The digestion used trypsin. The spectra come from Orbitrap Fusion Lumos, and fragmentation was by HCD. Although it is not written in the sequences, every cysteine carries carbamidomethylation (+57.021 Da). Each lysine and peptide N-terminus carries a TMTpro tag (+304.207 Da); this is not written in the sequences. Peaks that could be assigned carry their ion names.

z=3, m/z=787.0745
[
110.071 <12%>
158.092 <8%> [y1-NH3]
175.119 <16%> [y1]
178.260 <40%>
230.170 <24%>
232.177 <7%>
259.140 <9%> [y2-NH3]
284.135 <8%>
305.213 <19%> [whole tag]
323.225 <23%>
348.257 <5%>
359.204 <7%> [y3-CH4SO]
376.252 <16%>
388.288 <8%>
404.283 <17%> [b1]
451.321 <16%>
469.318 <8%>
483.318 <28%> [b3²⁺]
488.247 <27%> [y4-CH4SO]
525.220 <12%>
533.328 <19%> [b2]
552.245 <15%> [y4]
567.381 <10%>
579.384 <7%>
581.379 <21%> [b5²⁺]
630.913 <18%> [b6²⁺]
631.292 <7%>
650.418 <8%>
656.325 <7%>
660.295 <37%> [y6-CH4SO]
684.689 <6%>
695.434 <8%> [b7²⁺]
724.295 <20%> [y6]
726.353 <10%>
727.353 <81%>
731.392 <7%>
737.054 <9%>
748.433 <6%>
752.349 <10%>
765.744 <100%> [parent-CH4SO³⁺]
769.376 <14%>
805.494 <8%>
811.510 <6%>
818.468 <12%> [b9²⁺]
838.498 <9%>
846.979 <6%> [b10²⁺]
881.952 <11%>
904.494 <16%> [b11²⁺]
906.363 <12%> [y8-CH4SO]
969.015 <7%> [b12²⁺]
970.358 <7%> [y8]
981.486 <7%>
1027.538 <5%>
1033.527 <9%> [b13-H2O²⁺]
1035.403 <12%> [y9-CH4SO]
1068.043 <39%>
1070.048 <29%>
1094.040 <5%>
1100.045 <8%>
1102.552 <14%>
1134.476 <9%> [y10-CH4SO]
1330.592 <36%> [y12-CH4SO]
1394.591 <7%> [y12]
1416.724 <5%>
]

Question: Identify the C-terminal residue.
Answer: Arginine, i.e. R.

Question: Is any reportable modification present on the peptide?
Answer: Yes, list oxidation on M13.

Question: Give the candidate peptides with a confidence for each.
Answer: VEKPVVEMDGDEM[+15.9949]TR (99%)

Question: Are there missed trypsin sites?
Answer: No missed cleavages.